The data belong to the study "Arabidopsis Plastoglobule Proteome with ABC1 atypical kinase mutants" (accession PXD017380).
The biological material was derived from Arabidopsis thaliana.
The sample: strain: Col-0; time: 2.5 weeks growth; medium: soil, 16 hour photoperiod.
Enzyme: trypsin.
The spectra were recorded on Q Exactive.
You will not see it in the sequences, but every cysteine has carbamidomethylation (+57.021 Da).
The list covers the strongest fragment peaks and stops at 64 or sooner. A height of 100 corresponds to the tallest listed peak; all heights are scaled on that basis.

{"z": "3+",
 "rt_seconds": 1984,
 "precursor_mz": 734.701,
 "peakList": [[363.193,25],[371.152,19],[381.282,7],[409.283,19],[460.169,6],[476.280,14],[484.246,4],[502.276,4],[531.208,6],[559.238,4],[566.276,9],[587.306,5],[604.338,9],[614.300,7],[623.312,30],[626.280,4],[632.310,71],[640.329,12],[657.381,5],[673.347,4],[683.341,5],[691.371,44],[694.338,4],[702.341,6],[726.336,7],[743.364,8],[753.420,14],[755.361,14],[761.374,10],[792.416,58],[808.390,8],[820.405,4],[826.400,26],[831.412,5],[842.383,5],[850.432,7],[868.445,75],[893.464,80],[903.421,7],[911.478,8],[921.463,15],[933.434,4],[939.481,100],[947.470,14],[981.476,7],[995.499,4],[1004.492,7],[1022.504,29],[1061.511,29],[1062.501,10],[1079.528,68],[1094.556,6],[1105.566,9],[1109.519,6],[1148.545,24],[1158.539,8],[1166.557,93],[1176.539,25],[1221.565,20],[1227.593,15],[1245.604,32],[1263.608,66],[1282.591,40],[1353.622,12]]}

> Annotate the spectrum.
363.19: y3, 476.28: y4, 604.34: y5, 691.37: y6, 792.42: y7, 893.46: y8, 1022.50: y9, 1079.53: y10, 1166.56: y11, 1263.61: y12, 632.31: y12²⁺, 409.28: b4, 753.42: b7, 868.45: b8, 939.48: b9, 587.31: y5-NH3, 673.35: y6-H2O, 1004.49: y9-H2O, 1061.51: y10-H2O, 1062.50: y10-NH3, 1148.55: y11-H2O, 1245.60: y12-H2O, 623.31: y12-H2O²⁺, 850.43: b8-H2O, 921.46: b9-H2O, 1105.57: b11-H2O, 460.17: internal-SQED, 640.33: internal-PVVSQE

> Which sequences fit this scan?
IPVVSQEDAPSGETTSQLSEK [99%]

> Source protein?
ADP,ATP carrier protein 2, chloroplastic (AATP2, P92935), residues 592 to 612; it is shared, with other genes numbering 2.

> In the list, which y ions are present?
y3, y4, y5, y6, y7, y8, y9, y10, y11 and y12.